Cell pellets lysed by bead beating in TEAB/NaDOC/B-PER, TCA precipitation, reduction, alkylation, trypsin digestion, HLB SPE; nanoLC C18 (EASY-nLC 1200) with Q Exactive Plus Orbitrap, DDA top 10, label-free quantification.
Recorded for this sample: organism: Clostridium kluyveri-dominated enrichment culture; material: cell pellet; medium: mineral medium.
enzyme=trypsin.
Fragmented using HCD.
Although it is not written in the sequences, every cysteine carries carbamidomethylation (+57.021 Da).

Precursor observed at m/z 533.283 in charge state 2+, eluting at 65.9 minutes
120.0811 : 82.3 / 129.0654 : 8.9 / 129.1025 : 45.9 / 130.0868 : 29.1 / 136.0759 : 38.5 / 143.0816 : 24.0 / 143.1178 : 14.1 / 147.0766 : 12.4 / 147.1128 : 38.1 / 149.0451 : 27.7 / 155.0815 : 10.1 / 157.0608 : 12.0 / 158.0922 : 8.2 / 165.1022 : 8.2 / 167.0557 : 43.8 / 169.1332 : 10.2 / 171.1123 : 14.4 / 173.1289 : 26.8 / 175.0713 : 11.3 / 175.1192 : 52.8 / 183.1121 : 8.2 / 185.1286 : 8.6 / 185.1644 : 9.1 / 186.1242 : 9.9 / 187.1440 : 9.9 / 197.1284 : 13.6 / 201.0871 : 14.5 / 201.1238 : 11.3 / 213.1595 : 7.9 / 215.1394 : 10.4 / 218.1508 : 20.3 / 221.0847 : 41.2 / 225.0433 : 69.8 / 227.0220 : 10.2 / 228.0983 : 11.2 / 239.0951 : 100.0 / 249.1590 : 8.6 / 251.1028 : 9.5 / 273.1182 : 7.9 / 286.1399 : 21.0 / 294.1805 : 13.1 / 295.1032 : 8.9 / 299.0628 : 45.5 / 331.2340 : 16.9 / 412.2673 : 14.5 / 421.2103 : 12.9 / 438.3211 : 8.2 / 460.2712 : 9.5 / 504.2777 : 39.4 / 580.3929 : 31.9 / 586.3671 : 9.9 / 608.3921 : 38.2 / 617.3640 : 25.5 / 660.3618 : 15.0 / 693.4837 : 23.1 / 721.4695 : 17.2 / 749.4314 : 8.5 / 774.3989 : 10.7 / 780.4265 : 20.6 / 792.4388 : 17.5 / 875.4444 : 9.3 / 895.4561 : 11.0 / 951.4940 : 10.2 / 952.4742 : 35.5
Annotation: 175.1192 y1 +R, 504.2777 y4 +TLD, 617.3640 y5 +I, 780.4265 y6 +Y, 895.4561 y7 +D, 952.4742 y8 +G, 171.1123 b2 +LG, 286.1399 b3 +D, 158.0922 y1-NH3, 273.1182 y2-NH3, 143.1178 a2, 136.0759 Y immonium
Candidate sequences: {"LGDYITLDR": "firm, 99%"}
Bonds covered: 6 of 8
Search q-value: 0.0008
Neutral mass: 1064.551 Da